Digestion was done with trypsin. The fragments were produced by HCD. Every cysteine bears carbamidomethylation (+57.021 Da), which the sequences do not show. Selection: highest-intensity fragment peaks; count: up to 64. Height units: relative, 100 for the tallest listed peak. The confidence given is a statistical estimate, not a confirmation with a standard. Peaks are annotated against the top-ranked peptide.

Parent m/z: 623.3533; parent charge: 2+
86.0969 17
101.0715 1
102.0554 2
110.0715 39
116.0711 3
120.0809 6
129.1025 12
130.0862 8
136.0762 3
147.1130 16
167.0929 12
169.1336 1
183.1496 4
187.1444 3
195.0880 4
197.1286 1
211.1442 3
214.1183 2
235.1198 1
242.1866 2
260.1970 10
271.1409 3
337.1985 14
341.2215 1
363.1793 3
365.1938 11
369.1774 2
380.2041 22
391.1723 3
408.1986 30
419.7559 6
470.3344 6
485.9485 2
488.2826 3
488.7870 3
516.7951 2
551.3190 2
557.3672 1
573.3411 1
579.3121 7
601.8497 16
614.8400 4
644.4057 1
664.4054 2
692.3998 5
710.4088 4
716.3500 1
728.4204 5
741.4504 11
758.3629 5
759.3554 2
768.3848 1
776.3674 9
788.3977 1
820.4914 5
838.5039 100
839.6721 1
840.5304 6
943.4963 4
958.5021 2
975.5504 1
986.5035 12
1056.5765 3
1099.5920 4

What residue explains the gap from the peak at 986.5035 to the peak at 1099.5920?
The interval measures 113.0885 and matches leucine or isoleucine (L/I), residue mass 113.0841.

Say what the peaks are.
m/z 86.0969: immonium L/I
m/z 110.0715: immonium H
m/z 129.1025: y1-H2O
m/z 130.0862: y1-NH3
m/z 147.1130: y1
m/z 167.0929: GH-CO internal
m/z 183.1496: PL-CO internal
m/z 195.0880: GH internal
m/z 211.1442: PL internal
m/z 214.1183: b2
m/z 235.1198: HP internal
m/z 242.1866: y2-H2O
m/z 260.1970: y2
m/z 271.1409: b3
m/z 369.1774: PPSS internal
m/z 380.2041: a4
m/z 408.1986: b4
m/z 419.7559: y8++
m/z 470.3344: y4
m/z 488.2826: y9++
m/z 488.7870: y9++ M+1
m/z 516.7951: y10++
m/z 557.3672: y5
m/z 573.3411: y11++
m/z 579.3121: PPSSPL internal
m/z 614.8400: precursor-NH3++
m/z 644.4057: y6
m/z 741.4504: y7
m/z 758.3629: b8-H2O
m/z 776.3674: b8
m/z 820.4914: y8-H2O
m/z 838.5039: y8
m/z 986.5035: b10
m/z 1099.5920: b11

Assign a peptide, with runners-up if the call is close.
1) [Carbamyl]-GLGHPPSSPLLK, 0.99